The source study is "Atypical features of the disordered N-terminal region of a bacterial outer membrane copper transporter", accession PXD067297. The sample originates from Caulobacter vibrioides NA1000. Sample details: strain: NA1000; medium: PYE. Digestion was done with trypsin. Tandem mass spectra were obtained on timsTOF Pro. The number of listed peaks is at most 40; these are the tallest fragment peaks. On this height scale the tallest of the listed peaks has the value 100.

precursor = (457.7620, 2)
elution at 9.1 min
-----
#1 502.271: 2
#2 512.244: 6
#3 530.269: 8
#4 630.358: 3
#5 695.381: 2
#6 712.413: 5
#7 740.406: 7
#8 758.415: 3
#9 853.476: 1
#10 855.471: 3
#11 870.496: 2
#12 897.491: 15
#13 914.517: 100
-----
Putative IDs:
  RQTGSPIR (90%)
PTMs: none | Calculated monoisotopic mass: 913.5094 Da | Mass error: +0.1 ppm | Source protein: Large ribosomal subunit protein uL30 (rpmD, B8H4F2) | Position in protein: 10-17 | Measured neutral mass: 913.509 Da | Cleavage: one end was not made by the enzyme
Peak labels:
630.358  y6
758.415  y7
530.269  b5
740.406  b7
502.271  a5
712.413  a7
914.517  parent